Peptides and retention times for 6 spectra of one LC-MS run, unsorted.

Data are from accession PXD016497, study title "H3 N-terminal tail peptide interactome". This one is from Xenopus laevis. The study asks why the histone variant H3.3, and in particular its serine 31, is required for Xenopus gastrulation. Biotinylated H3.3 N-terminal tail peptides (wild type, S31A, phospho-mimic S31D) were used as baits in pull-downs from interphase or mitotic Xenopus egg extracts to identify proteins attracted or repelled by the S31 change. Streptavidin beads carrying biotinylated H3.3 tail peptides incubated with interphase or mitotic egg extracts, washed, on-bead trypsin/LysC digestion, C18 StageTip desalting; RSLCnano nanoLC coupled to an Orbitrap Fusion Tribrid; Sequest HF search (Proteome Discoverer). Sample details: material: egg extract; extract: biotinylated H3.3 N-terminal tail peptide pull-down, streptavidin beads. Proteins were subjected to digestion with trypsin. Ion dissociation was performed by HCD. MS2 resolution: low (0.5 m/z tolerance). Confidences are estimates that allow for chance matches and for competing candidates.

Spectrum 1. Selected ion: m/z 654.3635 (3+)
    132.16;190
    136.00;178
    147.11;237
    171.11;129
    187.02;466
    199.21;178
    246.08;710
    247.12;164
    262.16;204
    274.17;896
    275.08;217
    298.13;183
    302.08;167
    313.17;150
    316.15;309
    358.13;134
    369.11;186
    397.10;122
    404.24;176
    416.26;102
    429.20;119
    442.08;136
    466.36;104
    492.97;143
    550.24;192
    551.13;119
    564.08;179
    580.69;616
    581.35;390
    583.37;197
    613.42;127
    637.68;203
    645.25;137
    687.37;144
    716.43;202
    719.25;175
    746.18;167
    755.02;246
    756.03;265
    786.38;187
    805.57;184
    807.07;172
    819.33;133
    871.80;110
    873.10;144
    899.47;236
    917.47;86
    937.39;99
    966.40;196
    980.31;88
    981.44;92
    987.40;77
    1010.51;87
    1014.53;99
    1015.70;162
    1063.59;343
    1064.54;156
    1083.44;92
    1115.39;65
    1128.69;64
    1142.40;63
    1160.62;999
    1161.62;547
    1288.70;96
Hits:
1) SWVDSILPPHILEVIDK [very strong]
Labelled peaks:
147.11 → y1
187.02 → b3(2+)
246.08 → a2
262.16 → y2
274.17 → b2
580.69 → y10(2+)
637.68 → y11(2+)
716.43 → y6
937.39 → y16(2+)
1063.59 → y9
1064.54 → y9 13C
1160.62 → y10
1161.62 → y10 13C
Recorded at 107.4 min

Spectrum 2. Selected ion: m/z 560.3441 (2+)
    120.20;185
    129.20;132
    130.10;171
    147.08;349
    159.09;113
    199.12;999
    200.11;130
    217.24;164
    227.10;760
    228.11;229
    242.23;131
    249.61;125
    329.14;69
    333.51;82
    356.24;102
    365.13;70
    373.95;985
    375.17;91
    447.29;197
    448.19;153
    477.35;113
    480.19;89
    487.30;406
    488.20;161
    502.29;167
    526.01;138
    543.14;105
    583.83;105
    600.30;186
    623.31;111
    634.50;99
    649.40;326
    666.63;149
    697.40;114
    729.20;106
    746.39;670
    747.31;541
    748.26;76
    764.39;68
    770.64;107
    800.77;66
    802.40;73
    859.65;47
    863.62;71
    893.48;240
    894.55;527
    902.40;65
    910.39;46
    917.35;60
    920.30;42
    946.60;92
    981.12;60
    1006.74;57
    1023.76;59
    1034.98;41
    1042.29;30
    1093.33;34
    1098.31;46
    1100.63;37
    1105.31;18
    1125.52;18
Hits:
1) LLFPFELIK [very strong]
Labelled peaks:
130.10 → y1-NH3
147.08 → y1
199.12 → a2
227.10 → b2
242.23 → y2-H2O
356.24 → b3-H2O or y3-NH3
373.95 → y6(2+)
447.29 → y7(2+)
502.29 → y4
600.30 → b5-H2O
649.40 → y5
746.39 → y6
893.48 → y7
Recorded at 101.8 min

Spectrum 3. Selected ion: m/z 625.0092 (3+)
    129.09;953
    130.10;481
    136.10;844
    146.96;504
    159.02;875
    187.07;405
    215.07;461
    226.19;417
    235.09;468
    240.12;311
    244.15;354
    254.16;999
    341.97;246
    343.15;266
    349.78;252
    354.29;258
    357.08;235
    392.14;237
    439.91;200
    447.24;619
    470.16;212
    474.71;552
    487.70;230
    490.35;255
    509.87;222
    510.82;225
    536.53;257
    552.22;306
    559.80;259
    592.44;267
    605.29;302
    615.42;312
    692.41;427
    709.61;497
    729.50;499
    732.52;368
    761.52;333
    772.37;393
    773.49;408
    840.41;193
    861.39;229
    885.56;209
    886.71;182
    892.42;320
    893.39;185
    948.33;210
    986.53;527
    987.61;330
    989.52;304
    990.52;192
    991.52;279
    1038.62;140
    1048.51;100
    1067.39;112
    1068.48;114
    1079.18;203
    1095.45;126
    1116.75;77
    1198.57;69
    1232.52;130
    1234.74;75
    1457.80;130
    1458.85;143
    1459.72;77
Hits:
1) WTKPKELEELEVMIK [very strong]
Labelled peaks:
129.09 → y1-H2O
146.96 → y1
159.02 → W immonium
490.35 → y4
552.22 → y9(2+)
692.41 → b11(2+)
729.50 → y12(2+)
732.52 → y6
861.39 → y7
1232.52 → y10
1457.80 → y12
1458.85 → y12 13C
Recorded at 62.7 min

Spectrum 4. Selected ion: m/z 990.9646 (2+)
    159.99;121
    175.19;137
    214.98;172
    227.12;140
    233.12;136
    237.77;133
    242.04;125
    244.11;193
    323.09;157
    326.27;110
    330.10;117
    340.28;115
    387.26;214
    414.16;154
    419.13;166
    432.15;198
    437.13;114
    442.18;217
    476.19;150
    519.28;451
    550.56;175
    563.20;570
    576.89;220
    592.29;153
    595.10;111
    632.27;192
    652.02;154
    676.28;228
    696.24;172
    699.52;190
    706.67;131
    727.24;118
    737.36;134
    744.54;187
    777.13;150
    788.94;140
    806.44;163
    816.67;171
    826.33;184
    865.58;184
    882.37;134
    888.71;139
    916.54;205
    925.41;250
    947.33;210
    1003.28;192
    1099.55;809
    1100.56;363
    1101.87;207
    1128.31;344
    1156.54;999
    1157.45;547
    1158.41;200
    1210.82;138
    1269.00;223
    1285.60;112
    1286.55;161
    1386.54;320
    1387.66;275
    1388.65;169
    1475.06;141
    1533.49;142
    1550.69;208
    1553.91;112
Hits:
1) MTAGAYTEGPPQTLSAEEK [very strong]
Labelled peaks:
214.98 → b2-H2O
233.12 → b2
414.16 → b5-H2O
432.15 → b5
476.19 → y4
563.20 → y5
595.10 → b6
676.28 → y6
696.24 → b7
882.37 → b9
925.41 → y18(2+)
1099.55 → y10
1100.56 → y10 13C
1156.54 → y11
1157.45 → y11 13C
1285.60 → y12
1386.54 → y13
1387.66 → y13 13C
Recorded at 40.4 min

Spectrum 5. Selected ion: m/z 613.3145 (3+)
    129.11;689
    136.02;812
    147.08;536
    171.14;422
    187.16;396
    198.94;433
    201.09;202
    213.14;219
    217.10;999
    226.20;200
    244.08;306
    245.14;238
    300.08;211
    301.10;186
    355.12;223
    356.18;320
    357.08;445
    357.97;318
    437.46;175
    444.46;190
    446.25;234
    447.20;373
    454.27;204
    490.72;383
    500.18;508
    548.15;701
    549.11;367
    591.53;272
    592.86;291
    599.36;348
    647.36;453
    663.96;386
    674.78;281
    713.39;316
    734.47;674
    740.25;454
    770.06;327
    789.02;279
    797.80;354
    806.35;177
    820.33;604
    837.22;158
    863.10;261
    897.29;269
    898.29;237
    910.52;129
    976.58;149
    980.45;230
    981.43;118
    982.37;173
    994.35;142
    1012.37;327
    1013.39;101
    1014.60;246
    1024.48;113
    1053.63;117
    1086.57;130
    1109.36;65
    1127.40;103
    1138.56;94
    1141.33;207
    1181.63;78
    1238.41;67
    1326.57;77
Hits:
1) TPTIVADKDYSVTANSR [very strong]
Labelled peaks:
136.02 → Y immonium
171.14 → a2
198.94 → b2
300.08 → b3
447.20 → y4
548.15 → y5
647.36 → y6
663.96 → y12(2+)
713.39 → y13(2+)
734.47 → y7
770.06 → y14(2+)
789.02 → b15(2+)
820.33 → y15(2+)
897.29 → y8
994.35 → y9-H2O
1012.37 → y9
1013.39 → y9 13C
1086.57 → b10-H2O
1238.41 → y11-NH3
1326.57 → y12
Recorded at 22.5 min

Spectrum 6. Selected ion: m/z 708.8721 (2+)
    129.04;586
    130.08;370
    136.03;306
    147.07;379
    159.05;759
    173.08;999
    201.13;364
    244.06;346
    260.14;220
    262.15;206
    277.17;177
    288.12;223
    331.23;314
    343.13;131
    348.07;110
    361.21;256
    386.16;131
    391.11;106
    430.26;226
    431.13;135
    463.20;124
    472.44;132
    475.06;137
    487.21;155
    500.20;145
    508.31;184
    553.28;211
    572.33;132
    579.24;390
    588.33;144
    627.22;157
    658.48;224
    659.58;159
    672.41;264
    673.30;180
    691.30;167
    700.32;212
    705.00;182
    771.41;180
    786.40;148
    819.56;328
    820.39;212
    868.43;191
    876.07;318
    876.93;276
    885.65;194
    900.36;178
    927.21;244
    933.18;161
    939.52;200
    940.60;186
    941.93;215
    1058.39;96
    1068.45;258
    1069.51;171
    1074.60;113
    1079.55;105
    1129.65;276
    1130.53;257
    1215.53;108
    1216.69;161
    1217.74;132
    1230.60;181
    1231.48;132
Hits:
1) WTDENIDIVALK [very strong]
Labelled peaks:
129.04 → y1-H2O
147.07 → y1
260.14 → a2 or y2
288.12 → b2
331.23 → y3
386.16 → y7(2+) or b3-NH3
430.26 → y4
658.48 → y6
771.41 → y7
885.65 → y8
1068.45 → b9-H2O
1129.65 → y10
1230.60 → y11
1231.48 → y11 13C
Recorded at 69.9 min